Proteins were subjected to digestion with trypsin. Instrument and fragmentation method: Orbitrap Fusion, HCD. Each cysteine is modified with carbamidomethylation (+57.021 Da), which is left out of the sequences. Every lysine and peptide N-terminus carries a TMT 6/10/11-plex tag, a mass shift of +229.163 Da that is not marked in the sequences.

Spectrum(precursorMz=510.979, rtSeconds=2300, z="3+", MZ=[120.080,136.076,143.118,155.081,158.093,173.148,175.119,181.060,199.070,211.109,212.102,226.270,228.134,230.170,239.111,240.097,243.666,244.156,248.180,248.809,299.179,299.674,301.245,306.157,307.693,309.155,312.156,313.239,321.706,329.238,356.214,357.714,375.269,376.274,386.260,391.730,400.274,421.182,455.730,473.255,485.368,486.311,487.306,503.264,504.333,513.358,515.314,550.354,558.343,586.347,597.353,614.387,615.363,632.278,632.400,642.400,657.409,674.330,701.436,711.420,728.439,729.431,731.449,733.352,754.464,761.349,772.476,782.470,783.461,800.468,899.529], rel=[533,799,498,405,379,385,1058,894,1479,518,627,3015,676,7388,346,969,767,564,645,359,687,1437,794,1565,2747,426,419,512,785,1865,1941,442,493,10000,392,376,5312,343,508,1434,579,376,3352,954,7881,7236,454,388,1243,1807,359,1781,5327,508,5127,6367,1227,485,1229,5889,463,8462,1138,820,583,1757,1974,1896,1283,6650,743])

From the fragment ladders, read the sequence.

Precursor m/z 510.979 at 3+ works out to 1529.915 Da neutral mass.

Starting from a proton (1.007), the b series reads from the N-terminus:
b1 329.238: +328.231 = V with the terminal +229.16
b2 400.274: +71.036 = A
b3 513.358: +113.084 = L/I
b4 642.400: +129.042 = E
b5 729.431: +87.031 = S
b6 800.468: +71.037 = A
b7 899.529: +99.061 = V
Step from the final b ion to the whole peptide (MH+ - H2O): 613.38 = a gap that this step does not resolve

Combined: VALESAV[613.38]. These steps give only the mass of each gap. Mass does not tell L from I, so L stands for either.

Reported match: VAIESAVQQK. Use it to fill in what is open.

The gap of 613.38 is QQK[TMT6plex], calculated 613.375.
The whole peptide comes to 1529.918 Da, against 1529.915 measured.

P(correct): 99%
Peak identities: 228.134 int. VQ, 230.170 intact tag, 244.156 y2-NH3++, 301.245 a1, 329.238 b1, 376.274 y1, 400.274 b2, 485.368 a3, 487.306 y2-NH3, 504.333 y2, 513.358 b3, 615.363 y3-NH3, 642.400 b4, 701.436 a5, 711.420 b5-H2O, 729.431 b5, 772.476 a6, 800.468 b6, 899.529 b7